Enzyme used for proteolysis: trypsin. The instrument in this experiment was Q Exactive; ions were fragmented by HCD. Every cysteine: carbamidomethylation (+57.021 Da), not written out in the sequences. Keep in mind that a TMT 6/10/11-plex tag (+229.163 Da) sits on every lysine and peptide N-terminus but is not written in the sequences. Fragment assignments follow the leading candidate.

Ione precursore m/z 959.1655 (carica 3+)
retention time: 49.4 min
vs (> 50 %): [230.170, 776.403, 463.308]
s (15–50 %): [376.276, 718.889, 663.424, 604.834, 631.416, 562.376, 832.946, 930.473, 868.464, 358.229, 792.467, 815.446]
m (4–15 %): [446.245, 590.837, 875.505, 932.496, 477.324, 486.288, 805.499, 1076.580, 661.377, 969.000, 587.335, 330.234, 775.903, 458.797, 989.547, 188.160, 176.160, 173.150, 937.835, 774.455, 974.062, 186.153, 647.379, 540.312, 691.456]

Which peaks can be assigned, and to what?
376.28: y1 +K, 463.31: y2 +S, 562.38: y3 +V, 663.42: y4 +T, 792.47: y5 +E, 446.25: b2 +SE, 458.80: b4^2 +LK, 540.31: b5^2 +M(+31.99), 604.83: b6^2 +E, 661.38: b7^2 +I, 718.89: b8^2 +D, 776.40: b9^2 +D, 832.95: b10^2 +L, 868.46: b11^2 +A, 969.00: b13^2 +SN, 774.46: y5-H2O, 875.51: y6-CH4SO, 989.55: y7-CH4SO, 1076.58: y8-CH4SO, 937.84: p-CH4SO^3, 230.17: tag ion

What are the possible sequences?
SELKM(+31.99)EIDDLASNM(+15.99)ETVSK
Estimated confidence: strong, 90%

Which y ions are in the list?
y1, y2, y3, y4 and y5.

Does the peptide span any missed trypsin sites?
Missed after K4; count 1.